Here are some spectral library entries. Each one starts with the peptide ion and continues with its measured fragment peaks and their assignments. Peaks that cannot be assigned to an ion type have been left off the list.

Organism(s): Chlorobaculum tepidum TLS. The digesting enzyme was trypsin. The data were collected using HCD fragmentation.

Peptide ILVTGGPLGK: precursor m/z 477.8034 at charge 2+
m/z 186.124: 9 y2-H2O+
m/z 199.181: 98 a2+
m/z 204.134: 13 y2+
m/z 227.176: 72 b2+
m/z 414.272: 24 y4+
m/z 471.293: 13 y5+
m/z 528.314: 41 y6+
m/z 541.335: 11 b6+
m/z 629.362: 86 y7+
m/z 728.430: 100 y8+
m/z 841.512: 26 y9+
Estimated confidence: 99%

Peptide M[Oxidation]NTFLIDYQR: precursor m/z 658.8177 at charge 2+
m/z 198.087: 18 b2-CH4SO+
m/z 245.059: 15 b2-NH3+
m/z 262.085: 54 b2+
m/z 286.152: 7 y2-NH3+
m/z 303.176: 6 y2+
m/z 344.196: 6 internal TFL-H2O
m/z 345.123: 18 b3-H2O+
m/z 362.207: 5 internal TFL
m/z 363.133: 19 b3+
m/z 449.213: 7 y3-NH3+
m/z 466.241: 54 y3+
m/z 492.191: 7 b4-H2O+
m/z 510.203: 5 b4+
m/z 564.240: 6 y4-NH3+
m/z 581.268: 44 y4+
m/z 650.306: 5 p-NH3++
m/z 694.351: 67 y5+
m/z 807.432: 100 y6+
m/z 954.504: 88 y7+
m/z 1037.541: 15 y8-H2O+
m/z 1055.551: 44 y8+
m/z 1169.595: 13 y9+
Estimated confidence: 99%

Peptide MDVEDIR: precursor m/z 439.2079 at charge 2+
m/z 187.108: 5 internal DV-CO
m/z 201.123: 5 internal VE-CO
m/z 215.102: 3 internal DV
m/z 219.080: 15 a2+
m/z 229.118: 4 internal VE
m/z 245.077: 2 internal ED
m/z 247.075: 28 b2+
m/z 271.177: 6 y2-NH3+
m/z 288.203: 100 y2+
m/z 344.145: 5 internal DVE
m/z 346.144: 2 b3+
m/z 386.203: 2 y3-NH3+
m/z 403.230: 10 y3+
m/z 459.173: 3 internal DVED
m/z 514.263: 2 y4-H2O+
m/z 532.273: 16 y4+
m/z 614.319: 1 y5-NH3+
m/z 631.341: 31 y5+
m/z 728.358: 3 y6-H2O+
m/z 729.344: 2 y6-NH3+
m/z 746.368: 48 y6+
Estimated confidence: 99%

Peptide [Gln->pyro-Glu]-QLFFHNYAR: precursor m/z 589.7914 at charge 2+
m/z 197.128: 11 a2+
m/z 225.123: 4 b2+
m/z 229.129: 4 y2-NH3+
m/z 246.156: 9 y2+
m/z 250.120: 3 internal NY-CO
m/z 252.109: 9 internal HN
m/z 257.140: 7 internal FH-CO
m/z 278.113: 3 internal NY
m/z 285.135: 11 internal FH
m/z 330.665: 67 y5++
m/z 344.197: 6 a3+
m/z 372.193: 14 b3+
m/z 404.199: 32 y6++
m/z 409.220: 26 y3+
m/z 415.174: 4 internal HNY
m/z 477.733: 13 y7++
m/z 506.236: 11 y4-NH3+
m/z 523.262: 96 y4+
m/z 580.788: 5 p-H2O++
m/z 581.277: 7 p-NH3++
m/z 628.323: 13 a5+
m/z 643.294: 10 y5-NH3+
m/z 656.318: 9 b5+
m/z 660.321: 100 y5+
m/z 770.360: 17 b6+
m/z 790.364: 3 y6-NH3+
m/z 807.389: 52 y6+
m/z 933.421: 6 b7+
m/z 954.458: 11 y7+
m/z 1004.456: 5 b8+
Estimated confidence: 99%

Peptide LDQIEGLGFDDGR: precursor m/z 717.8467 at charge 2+
m/z 201.123: 21 a2+
m/z 215.139: 11 internal IE-CO
m/z 228.134: 6 internal GLG
m/z 229.118: 17 b2+
m/z 232.140: 47 y2+
m/z 243.133: 8 internal IE
m/z 244.093: 28 internal DQ
m/z 329.181: 8 a3+
m/z 347.167: 27 y3+
m/z 357.177: 54 b3+
m/z 609.263: 8 y5+
m/z 666.285: 60 y6+
m/z 779.367: 19 y7+
m/z 836.390: 89 y8+
m/z 947.421: 19 y9-H2O+
m/z 965.431: 100 y9+
m/z 1078.517: 36 y10+
Estimated confidence: 99%